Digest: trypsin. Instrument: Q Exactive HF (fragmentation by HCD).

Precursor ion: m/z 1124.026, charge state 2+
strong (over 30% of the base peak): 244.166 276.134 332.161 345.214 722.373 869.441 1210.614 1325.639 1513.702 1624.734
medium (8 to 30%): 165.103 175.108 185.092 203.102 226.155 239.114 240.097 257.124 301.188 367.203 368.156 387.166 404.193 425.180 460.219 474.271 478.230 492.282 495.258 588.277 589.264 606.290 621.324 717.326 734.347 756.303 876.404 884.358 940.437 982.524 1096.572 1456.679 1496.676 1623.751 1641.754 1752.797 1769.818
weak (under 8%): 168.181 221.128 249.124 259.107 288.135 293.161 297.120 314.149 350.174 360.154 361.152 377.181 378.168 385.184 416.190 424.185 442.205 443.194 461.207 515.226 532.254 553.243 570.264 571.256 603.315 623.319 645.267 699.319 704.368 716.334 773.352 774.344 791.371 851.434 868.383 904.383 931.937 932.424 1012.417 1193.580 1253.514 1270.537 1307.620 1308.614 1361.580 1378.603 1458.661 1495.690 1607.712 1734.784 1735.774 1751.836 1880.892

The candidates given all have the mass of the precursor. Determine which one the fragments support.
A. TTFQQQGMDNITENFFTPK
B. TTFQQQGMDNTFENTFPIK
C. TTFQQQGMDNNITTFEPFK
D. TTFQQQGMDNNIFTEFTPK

TTFQQQGMDNNIFTEFTPK, listed as D. Matches among the b and y ions: 16 for A, 13 for B, 16 for C and 21 for D.

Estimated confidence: 99%
Fragment matches: y2+ = 244.166, y3+ = 345.214, y4+ = 492.282, y5+ = 621.324, y6+ = 722.373, y7+ = 869.441, y8+ = 982.524, y9+ = 1096.572, y10+ = 1210.614, y11+ = 1325.639, y12+ = 1456.679, y13+ = 1513.702, y14+ = 1641.754, y15+ = 1769.818, b2+ = 203.102, b3+ = 350.174, b4+ = 478.230, b5+ = 606.290, b6+ = 734.347, b7+ = 791.371, b12+ = 1378.603, y2-H2O+ = 226.155, y4-H2O+ = 474.271, y5-H2O+ = 603.315, y6-H2O+ = 704.368, y7-H2O+ = 851.434, y10-NH3+ = 1193.580, y11-H2O+ = 1307.620, y11-NH3+ = 1308.614, y13-H2O+ = 1495.690, y13-NH3+ = 1496.676, y14-H2O+ = 1623.751, y14-NH3+ = 1624.734, y15-NH3+ = 1752.797, y15-H2O++ = 876.404, y16-H2O++ = 940.437, b2-H2O+ = 185.092, b3-H2O+ = 332.161, b4-H2O+ = 460.219, b4-NH3+ = 461.207, b5-H2O+ = 588.277, b5-NH3+ = 589.264, b6-H2O+ = 716.334, b6-NH3+ = 717.326, b7-H2O+ = 773.352, b7-NH3+ = 774.344, b12-NH3+ = 1361.580, a2+ = 175.108, int TF-CO = 221.128, int TF = 249.124, int QQ = 257.124, int FQ = 276.134, int QQG = 314.149, int FTE-H2O = 360.154, int TFQ = 377.181, int FTE = 378.168, int QQQ = 385.184, int FQQ = 404.193, int QQQG = 442.205, int FQQQ = 532.254